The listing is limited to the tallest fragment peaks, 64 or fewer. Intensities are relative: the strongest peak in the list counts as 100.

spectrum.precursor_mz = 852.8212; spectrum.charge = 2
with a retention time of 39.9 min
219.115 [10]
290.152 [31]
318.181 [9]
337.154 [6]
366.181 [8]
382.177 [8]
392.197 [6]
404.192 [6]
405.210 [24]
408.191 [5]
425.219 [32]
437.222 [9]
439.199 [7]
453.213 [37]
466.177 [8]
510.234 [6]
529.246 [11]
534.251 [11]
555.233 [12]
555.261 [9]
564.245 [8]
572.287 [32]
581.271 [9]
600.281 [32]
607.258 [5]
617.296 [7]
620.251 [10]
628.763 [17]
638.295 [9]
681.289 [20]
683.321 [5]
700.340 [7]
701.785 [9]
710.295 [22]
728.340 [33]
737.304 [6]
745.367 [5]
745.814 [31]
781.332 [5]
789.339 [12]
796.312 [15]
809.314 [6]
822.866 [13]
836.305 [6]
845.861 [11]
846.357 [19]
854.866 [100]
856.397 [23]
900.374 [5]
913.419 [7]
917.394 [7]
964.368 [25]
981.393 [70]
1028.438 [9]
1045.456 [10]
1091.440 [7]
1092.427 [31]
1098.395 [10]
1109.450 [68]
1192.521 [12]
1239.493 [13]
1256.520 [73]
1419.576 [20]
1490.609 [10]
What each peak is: b_9+ = 1098.395, y_7+ = 809.314, b_5+ = 607.258
Proposed sequence: C(pam)DGFLDC(pam)SDESDEK
Confidence: 60%
Other contenders: none
Precursor neutral mass: 1703.628 Da

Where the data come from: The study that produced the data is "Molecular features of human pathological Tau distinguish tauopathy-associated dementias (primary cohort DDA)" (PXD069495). The sample originates from Homo sapiens. Proteins were digested with trypsin. MS instrument: timsTOF Pro.